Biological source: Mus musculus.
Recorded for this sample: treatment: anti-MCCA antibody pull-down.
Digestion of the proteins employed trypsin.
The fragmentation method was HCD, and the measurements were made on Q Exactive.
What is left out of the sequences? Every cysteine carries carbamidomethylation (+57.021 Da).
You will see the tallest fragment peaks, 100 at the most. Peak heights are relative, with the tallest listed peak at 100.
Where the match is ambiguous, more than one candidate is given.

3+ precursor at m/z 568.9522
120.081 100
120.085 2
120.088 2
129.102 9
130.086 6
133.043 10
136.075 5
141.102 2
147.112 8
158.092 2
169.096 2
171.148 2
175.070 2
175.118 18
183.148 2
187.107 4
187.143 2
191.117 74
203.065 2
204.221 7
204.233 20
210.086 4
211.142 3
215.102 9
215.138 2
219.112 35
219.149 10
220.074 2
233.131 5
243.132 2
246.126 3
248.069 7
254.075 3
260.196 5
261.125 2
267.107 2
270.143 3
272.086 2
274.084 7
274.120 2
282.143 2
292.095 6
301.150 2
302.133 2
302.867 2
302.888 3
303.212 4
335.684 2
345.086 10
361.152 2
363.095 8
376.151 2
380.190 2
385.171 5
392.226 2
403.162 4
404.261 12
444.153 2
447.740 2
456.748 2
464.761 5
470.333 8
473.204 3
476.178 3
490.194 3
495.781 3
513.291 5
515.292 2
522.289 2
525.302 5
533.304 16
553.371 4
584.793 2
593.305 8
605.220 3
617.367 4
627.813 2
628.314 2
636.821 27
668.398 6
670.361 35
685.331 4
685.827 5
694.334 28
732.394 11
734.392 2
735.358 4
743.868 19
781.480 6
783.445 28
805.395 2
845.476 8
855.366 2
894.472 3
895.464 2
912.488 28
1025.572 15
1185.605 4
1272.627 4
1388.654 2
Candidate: AFVDSCLQ(deam)LHETKR, near certain, 99%
Modified residues: deamidation on Q8
Monoisotopic mass: 1703.8301 Da
Bond coverage: 12 of 13
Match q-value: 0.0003
Protein: Long-chain specific acyl-CoA dehydrogenase, mitochondrial (Acadl, P51174)
Residues: 346-359
Species: Mus musculus
Observed mass: 1703.835 Da
Order not shown by the fragments: A1-F2
Peaks accounted for:
* 120.081 = Imm-F
* 133.043 = Imm-C(cam)
* 158.092 = y1-NH3
* 175.070 = internal DS-CO
* 175.118 = y1
* 187.107 = internal VD-CO
* 191.117 = a2
* 203.065 = internal DS
* 215.102 = internal VD
* 215.138 = internal LQ(deam)-CO
* 219.112 = b2
* 220.074 = internal SC-CO
* 243.132 = internal LQ(deam)
* 246.126 = internal CL-CO
* 248.069 = internal SC
* 267.107 = internal HE
* 274.120 = internal CL
* 302.133 = internal VDS
* 303.212 = y2
* 335.684 = y5++
* 345.086 = internal DSC-H2O
* 361.152 = internal SCL
* 363.095 = internal DSC
* 380.190 = internal Q(deam)LH
* 392.226 = y6++
* 403.162 = internal CLQ(deam)
* 404.261 = y3
* 447.740 = y7-H2O++
* 456.748 = y7++
* 476.178 = internal DSCL
* 490.194 = internal SCLQ(deam)
* 513.291 = y8++
* 515.292 = y4-H2O
* 533.304 = y4
* 584.793 = y9-NH3++
* 593.305 = y9++
* 627.813 = y10-H2O++
* 628.314 = y10-H2O++ isotope
* 636.821 = y10++
* 670.361 = y5
* 685.331 = y11-H2O++
* 685.827 = y11-NH3++
* 694.334 = y11++
* 735.358 = y12-NH3++
* 743.868 = y12++
* 783.445 = y6
* 894.472 = y7-H2O
* 895.464 = y7-NH3
* 912.488 = y7
* 1025.572 = y8
* 1185.605 = y9
* 1272.627 = y10